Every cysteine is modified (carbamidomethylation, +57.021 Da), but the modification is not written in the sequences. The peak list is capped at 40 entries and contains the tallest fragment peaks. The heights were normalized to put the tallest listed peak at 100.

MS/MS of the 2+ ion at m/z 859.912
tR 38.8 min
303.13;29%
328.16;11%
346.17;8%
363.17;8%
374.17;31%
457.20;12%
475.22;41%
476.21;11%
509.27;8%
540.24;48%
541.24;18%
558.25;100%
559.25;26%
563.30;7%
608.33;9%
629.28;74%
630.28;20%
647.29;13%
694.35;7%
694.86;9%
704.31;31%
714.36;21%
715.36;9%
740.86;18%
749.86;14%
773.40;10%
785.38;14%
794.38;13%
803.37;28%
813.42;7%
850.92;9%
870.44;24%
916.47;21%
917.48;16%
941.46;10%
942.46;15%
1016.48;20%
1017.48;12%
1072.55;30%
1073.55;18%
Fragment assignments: 303.13 = b2, 346.17 = a3, 374.17 = b3, 457.20 = b4-H2O, 475.22 = b4, 476.21 = b4 iso1, 558.25 = b5-H2O, 559.25 = b5-H2O iso1, 563.30 = y11-H2O++, 629.28 = b6-H2O, 630.28 = b6-H2O iso1, 647.29 = b6, 694.35 = b13++, 704.31 = b7, 773.40 = y15++, 785.38 = b8-H2O, 794.38 = b15++, 803.37 = b8, 850.92 = precursor-H2O++, 916.47 = y8, 1016.48 = b10, 1017.48 = b10 iso1, 1072.55 = y10, 1073.55 = y10 iso1
Proposed sequence: [Acetyl]-MEATTAGVGRLEEEAL (prob. 0.99)
PTMs: acetylation on the N-terminus; Intensity explained: 71%; Cleavages seen: 10 of 15; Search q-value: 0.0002; Protein match: Coiled-coil domain-containing protein 12 (CCDC12, Q8WUD4); Location: 1-16; Residues whose order the peaks leave open: T5-A6, G9-R10, L11-E13, E14-A15

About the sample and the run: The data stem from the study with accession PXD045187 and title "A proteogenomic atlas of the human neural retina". Sample from Homo sapiens. The sample: material: neural retina; clinical group: healthy (no visual impairment). The proteins were cleaved with chymotrypsin. MS instrument: timsTOF Pro 2. Fragment masses are of low resolution, good to about 0.5 m/z.